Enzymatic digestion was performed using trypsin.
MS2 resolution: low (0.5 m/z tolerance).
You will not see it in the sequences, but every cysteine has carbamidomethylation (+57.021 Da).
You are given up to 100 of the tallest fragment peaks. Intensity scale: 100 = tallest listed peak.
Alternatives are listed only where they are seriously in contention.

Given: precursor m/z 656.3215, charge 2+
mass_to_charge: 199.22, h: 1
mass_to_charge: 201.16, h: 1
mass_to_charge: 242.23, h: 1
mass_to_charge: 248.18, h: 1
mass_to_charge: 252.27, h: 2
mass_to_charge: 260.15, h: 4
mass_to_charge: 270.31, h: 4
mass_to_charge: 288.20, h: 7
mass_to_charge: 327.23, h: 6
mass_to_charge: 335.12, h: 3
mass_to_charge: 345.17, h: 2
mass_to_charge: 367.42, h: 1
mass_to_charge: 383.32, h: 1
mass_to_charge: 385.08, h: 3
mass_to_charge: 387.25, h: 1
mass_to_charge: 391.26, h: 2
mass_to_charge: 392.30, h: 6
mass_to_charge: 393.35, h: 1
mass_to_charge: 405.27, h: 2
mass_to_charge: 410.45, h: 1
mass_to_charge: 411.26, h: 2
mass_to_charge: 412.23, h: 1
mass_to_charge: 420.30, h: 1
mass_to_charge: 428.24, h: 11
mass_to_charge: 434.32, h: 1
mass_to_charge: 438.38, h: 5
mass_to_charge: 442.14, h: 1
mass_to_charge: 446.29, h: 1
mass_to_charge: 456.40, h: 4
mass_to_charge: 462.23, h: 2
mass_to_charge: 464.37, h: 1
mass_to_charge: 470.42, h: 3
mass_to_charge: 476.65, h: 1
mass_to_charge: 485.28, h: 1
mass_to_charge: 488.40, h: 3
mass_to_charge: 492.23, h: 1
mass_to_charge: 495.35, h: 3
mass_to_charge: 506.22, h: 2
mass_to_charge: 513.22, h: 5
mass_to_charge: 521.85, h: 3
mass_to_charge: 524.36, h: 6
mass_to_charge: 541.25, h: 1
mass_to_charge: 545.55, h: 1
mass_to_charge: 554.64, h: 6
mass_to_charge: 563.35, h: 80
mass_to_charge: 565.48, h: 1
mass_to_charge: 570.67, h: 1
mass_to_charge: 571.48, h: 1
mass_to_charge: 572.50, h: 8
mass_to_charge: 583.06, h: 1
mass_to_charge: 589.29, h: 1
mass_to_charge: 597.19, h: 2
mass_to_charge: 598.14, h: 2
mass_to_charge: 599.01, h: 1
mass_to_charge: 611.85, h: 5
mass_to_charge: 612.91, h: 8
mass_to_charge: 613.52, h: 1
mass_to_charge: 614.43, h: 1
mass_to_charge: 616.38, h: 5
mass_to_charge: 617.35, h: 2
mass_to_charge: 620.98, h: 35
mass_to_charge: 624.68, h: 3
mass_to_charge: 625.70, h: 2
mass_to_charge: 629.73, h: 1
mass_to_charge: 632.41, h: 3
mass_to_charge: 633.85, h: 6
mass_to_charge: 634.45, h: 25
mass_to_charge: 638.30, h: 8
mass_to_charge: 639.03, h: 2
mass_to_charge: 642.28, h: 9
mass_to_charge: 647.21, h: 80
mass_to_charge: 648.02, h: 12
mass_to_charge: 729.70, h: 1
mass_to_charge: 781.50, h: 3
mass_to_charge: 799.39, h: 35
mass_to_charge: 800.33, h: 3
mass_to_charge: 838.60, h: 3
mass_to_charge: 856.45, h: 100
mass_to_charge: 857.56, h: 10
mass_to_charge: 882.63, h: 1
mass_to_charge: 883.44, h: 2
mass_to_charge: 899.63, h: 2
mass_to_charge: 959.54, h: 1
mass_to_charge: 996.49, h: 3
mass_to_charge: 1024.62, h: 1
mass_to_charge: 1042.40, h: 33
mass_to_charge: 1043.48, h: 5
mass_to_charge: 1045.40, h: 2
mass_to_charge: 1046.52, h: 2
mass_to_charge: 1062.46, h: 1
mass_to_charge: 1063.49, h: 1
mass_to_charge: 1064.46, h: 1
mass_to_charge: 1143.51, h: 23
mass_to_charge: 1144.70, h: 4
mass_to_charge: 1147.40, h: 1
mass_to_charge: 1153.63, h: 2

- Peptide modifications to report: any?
  Negative.

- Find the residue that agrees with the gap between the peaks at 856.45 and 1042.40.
  A gap of 185.95 fits tryptophan (W), residue mass 186.08.

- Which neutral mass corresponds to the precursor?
  A neutral mass of 1310.628 Da follows from (m/z − 1.00728) × 2.

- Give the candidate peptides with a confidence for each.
  #1 APTWGFPYGSTK, 99%

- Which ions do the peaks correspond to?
  335.12 → y3 +STK
392.30 → y4 +G
799.39 → y7 +FPY
856.45 → y8 +G
1042.40 → y9 +W
521.85 → y9(2+)
1143.51 → y10 +T
572.50 → y10(2+)
620.98 → y11(2+) +P
513.22 → b5
781.50 → y7-H2O
563.35 → y10-H2O(2+)
495.35 → b5-H2O
642.28 → b6-H2O
428.24 → a4
647.21 → prec-H2O(2+)
393.35 → y4 isotope
800.33 → y7 isotope
857.56 → y8 isotope
1043.48 → y9 isotope
1144.70 → y10 isotope

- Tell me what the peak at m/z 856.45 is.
  m/z 856.45 corresponds to y8, i.e. the last 8 residues (GFPYGSTK), charge 1+.